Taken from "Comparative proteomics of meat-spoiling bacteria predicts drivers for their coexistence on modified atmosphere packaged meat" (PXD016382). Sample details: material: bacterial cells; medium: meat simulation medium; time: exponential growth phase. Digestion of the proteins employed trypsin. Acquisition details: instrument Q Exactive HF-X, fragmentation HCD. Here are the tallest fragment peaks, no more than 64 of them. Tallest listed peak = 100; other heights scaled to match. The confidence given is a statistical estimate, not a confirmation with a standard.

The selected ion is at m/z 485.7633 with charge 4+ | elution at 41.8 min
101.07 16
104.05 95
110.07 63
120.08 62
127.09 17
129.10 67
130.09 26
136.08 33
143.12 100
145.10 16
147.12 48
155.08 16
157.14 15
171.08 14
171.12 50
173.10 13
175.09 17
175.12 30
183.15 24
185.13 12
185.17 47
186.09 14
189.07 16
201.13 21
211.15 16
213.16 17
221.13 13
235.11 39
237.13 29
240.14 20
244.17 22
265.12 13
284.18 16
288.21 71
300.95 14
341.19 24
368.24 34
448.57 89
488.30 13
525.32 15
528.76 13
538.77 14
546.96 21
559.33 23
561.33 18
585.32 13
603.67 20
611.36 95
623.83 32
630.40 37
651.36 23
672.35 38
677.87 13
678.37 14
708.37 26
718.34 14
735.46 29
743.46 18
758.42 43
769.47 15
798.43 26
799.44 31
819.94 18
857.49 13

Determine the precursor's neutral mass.
Result 1939.024 Da; calc: (m/z − 1.00728) × 4.

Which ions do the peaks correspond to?
- y(1), 147.12
- y(2), 284.18
- y(4), 525.32
- y(6), 735.46
- y(6)^2+, 368.24
- y(11)^2+, 677.87
- y(14)^2+, 819.94
- y(14)^3+, 546.96
- y(16)^3+, 603.67
- b(2), 189.07
- y(1)-H2O, 129.10
- y(1)-NH3, 130.09
- Q immonium, 101.07
- M immonium, 104.05
- H immonium, 110.07
- y(11)^2+ isotope, 678.37

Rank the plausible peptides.
MGIGQVHVMDHPLIQHK
Estimated confidence: 0.99
Runners-up: -

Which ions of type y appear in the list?
y1, y2, y4, y6, y11, y14 and y16.

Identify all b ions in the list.
b2.

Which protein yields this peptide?
Uracil phosphoribosyltransferase (upp, A0A2X0SG18, Brochothrix thermosphacta), residues 1 to 17.